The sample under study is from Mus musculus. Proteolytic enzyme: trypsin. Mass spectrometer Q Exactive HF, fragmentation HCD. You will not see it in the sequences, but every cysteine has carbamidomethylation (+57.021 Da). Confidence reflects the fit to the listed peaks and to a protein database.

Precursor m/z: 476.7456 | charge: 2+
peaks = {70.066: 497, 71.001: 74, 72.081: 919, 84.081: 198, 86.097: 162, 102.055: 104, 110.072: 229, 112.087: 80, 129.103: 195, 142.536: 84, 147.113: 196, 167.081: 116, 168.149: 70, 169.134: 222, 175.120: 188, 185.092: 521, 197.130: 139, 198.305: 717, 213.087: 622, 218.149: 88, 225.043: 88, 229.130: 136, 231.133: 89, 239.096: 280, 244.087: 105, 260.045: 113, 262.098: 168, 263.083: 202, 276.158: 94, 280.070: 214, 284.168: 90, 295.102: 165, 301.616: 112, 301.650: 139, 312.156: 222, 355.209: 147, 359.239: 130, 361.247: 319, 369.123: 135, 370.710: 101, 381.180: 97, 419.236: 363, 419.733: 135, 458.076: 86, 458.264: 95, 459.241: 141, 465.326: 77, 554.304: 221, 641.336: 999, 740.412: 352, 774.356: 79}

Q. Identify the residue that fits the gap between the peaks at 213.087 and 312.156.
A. Gap: 99.069 | Match: valine (V) | Residue mass: 99.068

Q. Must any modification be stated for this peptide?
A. No reportable modification.

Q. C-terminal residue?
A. Residue: lysine (K).

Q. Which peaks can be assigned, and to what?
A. 147.113 [y1 +K] | 218.149 [y2 +A] | 355.209 [y3 +H] | 554.304 [y5 +AQ] | 641.336 [y6 +S] | 740.412 [y7 +V] | 370.710 [y7²⁺] | 419.236 [y8²⁺ +P] | 213.087 [b2 +DP] | 312.156 [b3 +V] | 129.103 [y1-H2O] | 381.180 [b4-H2O] | 185.092 [a2] | 169.134 [int. PV-CO] | 197.130 [int. PV] | 70.066 [imm(P)] | 72.081 [imm(V)] | 84.081 [imm(K-NH3)] | 110.072 [imm(H)]

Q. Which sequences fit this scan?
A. {"DPVSAQHAK": 0.99}